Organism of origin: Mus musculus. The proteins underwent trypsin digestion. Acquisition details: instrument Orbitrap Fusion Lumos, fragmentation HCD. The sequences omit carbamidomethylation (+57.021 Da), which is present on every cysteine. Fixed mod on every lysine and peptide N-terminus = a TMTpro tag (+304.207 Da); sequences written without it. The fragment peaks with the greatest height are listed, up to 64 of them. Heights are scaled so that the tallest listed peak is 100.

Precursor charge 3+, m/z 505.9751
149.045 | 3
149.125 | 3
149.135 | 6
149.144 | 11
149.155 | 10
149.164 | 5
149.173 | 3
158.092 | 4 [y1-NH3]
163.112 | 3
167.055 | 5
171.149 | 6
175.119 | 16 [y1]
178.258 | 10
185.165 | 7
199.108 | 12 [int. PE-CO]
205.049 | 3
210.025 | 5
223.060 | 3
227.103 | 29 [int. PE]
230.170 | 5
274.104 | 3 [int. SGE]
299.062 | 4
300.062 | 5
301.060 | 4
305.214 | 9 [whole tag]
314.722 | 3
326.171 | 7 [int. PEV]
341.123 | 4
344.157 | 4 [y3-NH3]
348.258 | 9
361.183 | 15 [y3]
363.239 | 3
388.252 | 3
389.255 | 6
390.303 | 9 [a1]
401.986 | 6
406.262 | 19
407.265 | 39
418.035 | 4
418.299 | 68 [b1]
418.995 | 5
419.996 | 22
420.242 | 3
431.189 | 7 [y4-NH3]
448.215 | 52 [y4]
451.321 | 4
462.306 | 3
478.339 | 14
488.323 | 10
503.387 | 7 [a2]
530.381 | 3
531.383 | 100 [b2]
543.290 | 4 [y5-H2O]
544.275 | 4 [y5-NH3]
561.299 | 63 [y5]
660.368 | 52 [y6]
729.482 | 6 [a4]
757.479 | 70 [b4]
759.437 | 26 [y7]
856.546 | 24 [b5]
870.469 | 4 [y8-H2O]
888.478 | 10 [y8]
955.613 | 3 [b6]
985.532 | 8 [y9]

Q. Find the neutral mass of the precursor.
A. (m/z − 1.00728) × 3 = 1514.903 Da.

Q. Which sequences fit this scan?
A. LIPEVVLSGER [99%]

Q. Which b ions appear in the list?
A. b1, b2, b4, b5 and b6.

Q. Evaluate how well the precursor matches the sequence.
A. We calculate m/z 505.9737, so the error is +2.8 ppm.

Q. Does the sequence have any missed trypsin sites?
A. It has none.

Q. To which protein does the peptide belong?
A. Integrin alpha-7 (Itga7, Q61738), residues 349 to 359.